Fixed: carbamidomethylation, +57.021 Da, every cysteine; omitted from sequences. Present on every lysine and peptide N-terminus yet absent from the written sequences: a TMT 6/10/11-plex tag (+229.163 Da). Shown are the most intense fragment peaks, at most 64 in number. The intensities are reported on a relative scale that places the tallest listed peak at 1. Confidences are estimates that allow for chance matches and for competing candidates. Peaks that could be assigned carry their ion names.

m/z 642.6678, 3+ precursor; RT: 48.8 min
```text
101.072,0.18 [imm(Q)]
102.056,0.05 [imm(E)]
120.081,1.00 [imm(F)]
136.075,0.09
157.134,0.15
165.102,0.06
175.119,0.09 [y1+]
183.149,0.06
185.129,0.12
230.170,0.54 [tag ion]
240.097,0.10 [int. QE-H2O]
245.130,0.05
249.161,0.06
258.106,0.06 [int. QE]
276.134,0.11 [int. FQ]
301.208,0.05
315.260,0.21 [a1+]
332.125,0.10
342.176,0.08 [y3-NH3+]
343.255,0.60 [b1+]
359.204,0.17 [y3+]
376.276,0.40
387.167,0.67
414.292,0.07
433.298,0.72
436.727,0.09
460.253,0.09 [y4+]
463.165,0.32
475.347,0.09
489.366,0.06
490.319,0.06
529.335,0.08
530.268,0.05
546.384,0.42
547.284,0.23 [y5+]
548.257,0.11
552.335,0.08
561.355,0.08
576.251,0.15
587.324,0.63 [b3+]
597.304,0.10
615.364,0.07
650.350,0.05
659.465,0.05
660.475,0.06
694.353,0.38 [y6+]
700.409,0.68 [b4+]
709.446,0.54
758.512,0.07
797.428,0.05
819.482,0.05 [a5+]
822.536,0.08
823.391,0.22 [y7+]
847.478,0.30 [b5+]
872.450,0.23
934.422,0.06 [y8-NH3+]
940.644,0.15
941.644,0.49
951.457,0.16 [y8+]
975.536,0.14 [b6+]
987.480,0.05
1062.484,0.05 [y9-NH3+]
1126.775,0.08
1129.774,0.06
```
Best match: LEDIFQQEFSTPSR (99%)
Mods: only the fixed ones | Calculated mass: 1924.9733 Da | Error: +4.3 ppm | Explained intensity: 49% | Backbone bonds with an ion: 11 of 13 | Source protein: SUMO specific peptidase 3 (Senp3, A0A8I6AGU4) | Taxon: Rattus norvegicus | Precursor neutral mass: 1924.982 Da | Order not shown by the fragments: E2-D3, P12-S13

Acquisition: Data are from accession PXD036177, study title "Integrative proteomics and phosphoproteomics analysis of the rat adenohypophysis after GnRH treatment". Sample origin: Rattus norvegicus. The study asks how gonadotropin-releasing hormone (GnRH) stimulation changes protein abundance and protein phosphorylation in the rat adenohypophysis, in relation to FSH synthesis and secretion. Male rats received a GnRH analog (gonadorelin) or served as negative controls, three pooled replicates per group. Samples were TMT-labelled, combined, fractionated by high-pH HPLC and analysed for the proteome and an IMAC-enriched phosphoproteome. Sample conditions: material: adenohypophysis; multiplexed conditions: negative control and GnRH (gonadorelin) treated. Digestion: trypsin. Measured on Q Exactive HF (HCD).